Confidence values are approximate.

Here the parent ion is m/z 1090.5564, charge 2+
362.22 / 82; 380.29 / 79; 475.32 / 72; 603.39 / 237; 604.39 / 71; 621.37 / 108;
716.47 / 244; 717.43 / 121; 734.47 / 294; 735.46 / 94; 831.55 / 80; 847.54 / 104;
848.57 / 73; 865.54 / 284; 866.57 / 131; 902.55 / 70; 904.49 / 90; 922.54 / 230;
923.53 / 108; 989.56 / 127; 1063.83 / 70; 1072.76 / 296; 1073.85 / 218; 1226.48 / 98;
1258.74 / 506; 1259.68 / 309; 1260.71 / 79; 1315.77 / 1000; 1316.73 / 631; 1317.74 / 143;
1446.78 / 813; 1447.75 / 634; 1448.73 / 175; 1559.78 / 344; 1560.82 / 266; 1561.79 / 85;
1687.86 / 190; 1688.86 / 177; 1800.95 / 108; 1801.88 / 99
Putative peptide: EHLLQIMGPTASAYSTAYVK - 0.90
Modified residues: none
Molecular formula: C98H154N24O30S
Monoisotopic mass: 2179.0983 Da
Matched intensity: 84%
Measured neutral mass: 2179.098 Da
Order taken from the database: E1-L3, P9-A11, Y14-K20
Marked peaks:
362.22 / 82 [b3-H2O]; 380.29 / 79 [b3]; 475.32 / 72 [b4-H2O]; 603.39 / 237 [b5-H2O]; 604.39 / 71 [?]; 621.37 / 108 [b5];
716.47 / 244 [b6-H2O]; 717.43 / 121 [?]; 734.47 / 294 [b6]; 735.46 / 94 [b6+i]; 831.55 / 80 [y7]; 847.54 / 104 [b7-H2O];
848.57 / 73 [?]; 865.54 / 284 [b7]; 866.57 / 131 [b7+i]; 902.55 / 70 [y8]; 904.49 / 90 [b8-H2O]; 922.54 / 230 [b8];
923.53 / 108 [b8+i]; 989.56 / 127 [y9]; 1063.83 / 70 [?]; 1072.76 / 296 [?]; 1073.85 / 218 [?]; 1226.48 / 98 [?];
1258.74 / 506 [y12]; 1259.68 / 309 [y12+i]; 1260.71 / 79 [?]; 1315.77 / 1000 [y13]; 1316.73 / 631 [y13+i]; 1317.74 / 143 [?];
1446.78 / 813 [y14]; 1447.75 / 634 [y14+i]; 1448.73 / 175 [?]; 1559.78 / 344 [y15]; 1560.82 / 266 [y15+i]; 1561.79 / 85 [?];
1687.86 / 190 [y16]; 1688.86 / 177 [y16+i]; 1800.95 / 108 [y17]; 1801.88 / 99 [y17+i]

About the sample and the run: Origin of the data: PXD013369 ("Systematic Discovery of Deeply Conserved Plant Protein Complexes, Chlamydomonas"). The sample comes from Chlamydomonas reinhardtii. The sample: run type: fraction series; material: whole cells; fraction: 50. Proteins were subjected to digestion with trypsin. Peptides were fragmented with CID. Fragment m/z values are accurate only to about 0.5.